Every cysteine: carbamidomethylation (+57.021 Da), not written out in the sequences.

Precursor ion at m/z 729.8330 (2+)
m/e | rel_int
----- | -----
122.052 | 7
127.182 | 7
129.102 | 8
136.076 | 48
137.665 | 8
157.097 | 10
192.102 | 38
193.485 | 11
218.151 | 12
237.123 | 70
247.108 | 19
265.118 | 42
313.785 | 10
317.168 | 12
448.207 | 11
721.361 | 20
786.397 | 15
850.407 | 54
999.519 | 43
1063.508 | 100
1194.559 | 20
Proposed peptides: {"YTMGGVENM[Oxidation]ELAK": "fairly confident"}
Mods: oxidation on M9
Formula: C61H99N15O22S2
Monoisotopic mass: 1457.6531 Da
Precursor error: -1.1 ppm
Share of listed intensity explained: 79%
Backbone bonds with an ion: 5 of 12
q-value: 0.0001
Measured neutral mass: 1457.651 Da
Annotation: 1063.508 y10+; 237.123 a2+; 850.407 y7+; 136.076 Y immonium; 999.519 y10-CH4SO+; 265.118 b2+; 721.361 y6+; 1194.559 y11+; 247.108 b2-H2O+; 218.151 y2+; 157.097 int GV; 129.102 y1-H2O+

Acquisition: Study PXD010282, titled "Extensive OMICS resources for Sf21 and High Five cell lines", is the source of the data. The study covers Spodoptera frugiperda and Trichoplusia ni. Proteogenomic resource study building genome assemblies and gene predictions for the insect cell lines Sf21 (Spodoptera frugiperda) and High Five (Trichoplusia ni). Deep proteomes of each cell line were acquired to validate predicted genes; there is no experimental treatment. Sample conditions: strain: High Five; material: cells; extract: tryptic peptides, high pH reversed-phase prefractionated; method: MaxQuant Andromeda peak list, HCD FTMS. Proteins were digested with trypsin. Fragment m/z values are singly charged equivalents where a charge could be assigned, and as recorded otherwise.